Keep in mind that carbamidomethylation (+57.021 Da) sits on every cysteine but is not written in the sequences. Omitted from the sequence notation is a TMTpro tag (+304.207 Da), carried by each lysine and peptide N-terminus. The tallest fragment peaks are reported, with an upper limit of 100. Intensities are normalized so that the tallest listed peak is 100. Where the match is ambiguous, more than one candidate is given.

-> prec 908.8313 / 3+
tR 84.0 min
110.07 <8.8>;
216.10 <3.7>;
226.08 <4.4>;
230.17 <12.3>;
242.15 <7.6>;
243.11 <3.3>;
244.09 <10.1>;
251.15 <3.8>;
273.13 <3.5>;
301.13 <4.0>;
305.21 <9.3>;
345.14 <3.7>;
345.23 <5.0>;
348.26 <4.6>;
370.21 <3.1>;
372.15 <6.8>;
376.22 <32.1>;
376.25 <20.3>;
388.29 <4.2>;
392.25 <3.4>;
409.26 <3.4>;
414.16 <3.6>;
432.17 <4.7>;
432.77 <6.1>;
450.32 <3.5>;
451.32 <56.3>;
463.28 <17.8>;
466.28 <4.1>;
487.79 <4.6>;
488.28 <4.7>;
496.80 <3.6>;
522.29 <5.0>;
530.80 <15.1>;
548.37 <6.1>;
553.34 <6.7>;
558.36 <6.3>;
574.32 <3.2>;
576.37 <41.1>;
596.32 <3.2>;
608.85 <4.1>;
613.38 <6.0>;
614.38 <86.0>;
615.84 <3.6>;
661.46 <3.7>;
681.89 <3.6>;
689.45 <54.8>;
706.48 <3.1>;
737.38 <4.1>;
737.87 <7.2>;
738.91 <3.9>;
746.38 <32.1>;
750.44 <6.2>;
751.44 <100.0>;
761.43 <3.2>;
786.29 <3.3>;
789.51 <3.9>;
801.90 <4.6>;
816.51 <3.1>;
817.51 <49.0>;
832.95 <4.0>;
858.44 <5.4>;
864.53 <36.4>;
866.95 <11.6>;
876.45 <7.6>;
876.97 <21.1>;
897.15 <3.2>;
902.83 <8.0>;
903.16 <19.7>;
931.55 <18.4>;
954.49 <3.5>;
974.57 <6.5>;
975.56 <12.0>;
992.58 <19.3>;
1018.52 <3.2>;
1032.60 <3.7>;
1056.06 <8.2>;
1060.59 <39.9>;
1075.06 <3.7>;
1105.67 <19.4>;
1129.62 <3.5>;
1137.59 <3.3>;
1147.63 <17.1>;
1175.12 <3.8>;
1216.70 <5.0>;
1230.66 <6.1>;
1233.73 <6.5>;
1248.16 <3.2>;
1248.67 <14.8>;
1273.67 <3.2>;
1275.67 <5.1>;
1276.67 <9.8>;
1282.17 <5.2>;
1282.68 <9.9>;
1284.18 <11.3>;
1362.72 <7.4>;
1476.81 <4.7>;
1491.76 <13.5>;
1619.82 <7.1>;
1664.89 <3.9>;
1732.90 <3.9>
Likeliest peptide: ASLLQNESTNEQLQIHYK [near certain, 99%]
Share of listed intensity explained: 78%; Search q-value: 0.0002; Measured neutral mass: 2723.472 Da
Interpreted peaks:
110.07  imm(H)
216.10  TN internal
226.08  NE-H2O internal
242.15  LQ internal
243.11  QN internal
244.09  NE internal
251.15  IH internal
273.13  HY-CO internal
301.13  HY internal
305.21  intact tag
345.14  TNE internal
348.26  a1
370.21  QLQ internal
372.15  QNE internal
376.22  y3²⁺
376.25  b1
432.17  NEST internal
432.77  y4²⁺
451.32  y1
463.28  b2
488.28  y5-NH3²⁺
496.80  y5²⁺
548.37  a3
553.34  y6²⁺
558.36  b3-H2O
576.37  b3
608.85  y7-NH3²⁺
614.38  y2
661.46  a4
681.89  y8²⁺
689.45  b4
738.91  y9²⁺
751.44  y3
789.51  a5
817.51  b5
832.95  y11²⁺
864.53  y4
902.83  precursor-H2O³⁺
903.16  precursor-NH3³⁺
931.55  b6
954.49  y13²⁺
975.56  y5-NH3
992.58  y5
1018.52  y14²⁺
1032.60  a7
1056.06  b16²⁺
1060.59  b7
1075.06  y15²⁺
1105.67  y6
1129.62  b8-H2O
1137.59  b17²⁺
1147.63  b8
1175.12  y17²⁺
1216.70  y7-NH3
1230.66  b9-H2O
1233.73  y7
1248.67  b9
1362.72  b10
1476.81  y9
1491.76  b11
1619.82  b12
1664.89  y11
1732.90  b13

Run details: Derived from Homo sapiens. Experimental condition: strain: GSC456; material: glioblastoma stem cells; health: glioblastoma; fraction: 04. Digestion enzyme: trypsin. The peptide ions were fragmented by HCD; the mass spectrometer was Orbitrap Fusion Lumos.